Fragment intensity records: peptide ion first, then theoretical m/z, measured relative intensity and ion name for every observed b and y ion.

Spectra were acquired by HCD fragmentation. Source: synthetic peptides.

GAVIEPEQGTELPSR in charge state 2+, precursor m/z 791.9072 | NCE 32
175.119|0.02[y1] 228.134|0.36[b3] 341.218|0.08[b4] 359.204|0.17[y3] 470.261|0.04[b5] 472.288|0.09[y4] 557.280|0.22[y10(2+)] 601.330|0.02[y5]
702.378|0.02[y6] 759.400|0.11[y7] 887.458|0.11[y8] 1016.501|0.05[y9] 1113.553|1.00[y10] 1242.596|0.25[y11] 1355.680|0.07[y12]

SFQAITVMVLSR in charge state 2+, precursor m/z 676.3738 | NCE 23
175.119|0.07[y1] 235.108|0.12[b2] 262.151|0.17[y2] 363.166|0.24[b3] 375.235|0.10[y3] 434.203|0.49[b4] 474.303|0.17[y4] 547.287|0.29[b5]
559.324|0.29[y10(2+)] 605.344|0.32[y5] 648.335|0.15[b6] 704.412|0.24[y6] 805.460|1.00[y7] 878.444|0.05[b8] 918.544|0.39[y8] 977.512|0.05[b9]
989.581|0.46[y9] 1117.640|0.12[y10]

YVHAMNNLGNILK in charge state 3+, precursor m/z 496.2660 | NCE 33
147.113|0.20[y1] 260.197|0.28[y2] 263.139|0.02[b2] 329.218|0.01[y6(2+)] 358.663|0.02[b6(2+)] 373.281|0.07[y3] 400.198|0.21[b3] 415.684|0.05[b7(2+)]
471.235|0.21[b4] 487.324|0.09[y4] 544.345|1.00[y5] 602.276|0.12[b5] 657.429|0.13[y6] 716.318|0.17[b6] 771.472|0.03[y7] 830.361|0.30[b7]

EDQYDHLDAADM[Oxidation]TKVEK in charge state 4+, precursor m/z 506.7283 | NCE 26
147.113|0.08[y1] 245.077|0.03[b2] 375.224|0.03[y3] 376.205|0.08[y6(2+)] 433.718|0.08[y7(2+)] 458.562|0.19[y12(3+)] 469.237|0.11[y8(2+)] 496.905|0.85[y13(3+)]
503.319|0.01[y4] 504.755|0.20[y9(2+)] 551.259|1.00[y14(3+)] 562.269|0.20[y10(2+)] 593.945|0.10[y15(3+)] 604.366|0.04[y5] 618.811|0.11[y11(2+)] 632.288|0.10[y16(3+)]
687.340|0.05[y12(2+)] 744.854|0.03[y13(2+)] 751.402|0.03[y6] 866.429|0.03[y7]

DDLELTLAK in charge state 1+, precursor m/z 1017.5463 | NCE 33
147.113|0.19[y1] 218.150|0.29[y2] 231.061|0.12[b2] 331.234|0.32[y3] 344.145|0.56[b3] 432.282|0.62[y4] 473.188|1.00[b4] 545.366|0.33[y5]
586.272|0.35[b5] 674.408|0.12[y6] 687.320|0.40[b6] 787.492|0.16[y7] 800.404|0.14[b7]

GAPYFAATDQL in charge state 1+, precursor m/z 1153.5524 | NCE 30
226.119|0.92[b3] 260.160|0.10[y2] 389.182|1.00[b4] 476.235|0.09[y4] 536.250|0.84[b5] 547.272|0.07[y5] 607.287|0.95[b6] 618.309|0.08[y6]
678.325|0.64[b7] 765.378|0.07[y7] 779.372|0.15[b8] 894.399|0.47[b9] 1022.458|0.12[b10]

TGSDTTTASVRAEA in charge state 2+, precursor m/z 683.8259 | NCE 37
159.076|0.53[b2] 246.108|0.18[b3] 361.135|0.25[b4] 446.236|0.18[y4] 462.183|0.07[b5] 545.304|0.13[y5] 561.275|0.07[y11(2+)] 632.336|0.61[y6]
703.373|0.79[y7] 804.421|1.00[y8] 905.469|0.85[y9] 1006.516|0.46[y10] 1121.543|0.23[y11] 1208.575|0.12[y12] 1265.597|0.06[y13]

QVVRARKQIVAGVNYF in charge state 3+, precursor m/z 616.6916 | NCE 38
166.086|0.51[y1] 228.134|0.05[b2] 242.156|0.01[b4(2+)] 327.203|0.02[b3] 329.150|0.13[y2] 419.772|0.04[b7(2+)] 483.304|0.03[b4] 483.801|0.04[b8(2+)]
540.343|0.05[b9(2+)] 589.878|0.10[b10(2+)] 625.396|0.10[b11(2+)] 647.867|0.03[y11(2+)] 653.907|0.71[b12(2+)] 703.441|0.30[b13(2+)] 710.442|0.02[b6] 760.463|1.00[b14(2+)]
841.994|0.03[b15(2+)]

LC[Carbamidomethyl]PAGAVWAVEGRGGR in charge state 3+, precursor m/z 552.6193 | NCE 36
175.119|0.03[y1] 251.646|0.02[y5(2+)] 274.122|0.12[b2] 289.162|0.02[y3] 401.220|0.02[y8(2+)] 494.260|0.08[y9(2+)] 502.284|0.05[y5] 543.794|0.06[y10(2+)]
579.312|0.04[y11(2+)] 607.823|0.25[y12(2+)] 631.327|0.02[y6] 643.342|0.25[y13(2+)] 669.339|0.04[b7] 691.868|1.00[y14(2+)] 730.395|0.02[y7] 771.883|0.02[y15(2+)]
801.433|0.04[y8] 987.512|0.04[y9] 1086.580|0.01[y10]

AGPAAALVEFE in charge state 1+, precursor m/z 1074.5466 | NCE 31
148.060|0.03[y1] 226.119|0.13[b3] 295.129|0.08[y2] 297.156|0.27[b4] 368.193|0.55[b5] 424.171|0.02[y3] 439.230|1.00[b6] 523.240|0.04[y4]
552.314|0.82[b7] 636.324|0.03[y5] 651.382|0.29[b8] 780.425|0.15[b9] 927.493|0.03[b10] 946.488|0.02[y9]

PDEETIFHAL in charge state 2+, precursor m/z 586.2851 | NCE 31
132.102|0.18[y1] 213.087|0.88[b2] 340.198|1.00[y3] 342.130|0.58[b3] 471.172|0.36[b4] 485.219|0.76[b8(2+)] 487.266|0.54[y4] 520.738|0.39[b9(2+)]
572.220|0.24[b5] 600.350|0.21[y5] 685.304|0.34[b6] 701.398|0.28[y6] 830.441|0.27[y7] 832.372|0.29[b7] 959.483|0.45[y8] 1074.510|0.74[y9]

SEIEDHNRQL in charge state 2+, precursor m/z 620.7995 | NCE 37
132.102|0.02[y1] 217.082|1.00[b2] 260.160|0.02[y2] 330.166|0.09[b3] 334.185|0.16[y5(2+)] 391.699|0.08[y6(2+)] 416.262|0.13[y3] 456.220|0.13[y7(2+)]
491.223|0.06[b8(2+)] 512.762|0.14[y8(2+)] 530.305|0.36[y4] 555.252|0.05[b9(2+)] 667.363|0.82[y5] 782.390|0.49[y6] 911.433|0.77[y7] 1024.517|0.32[y8]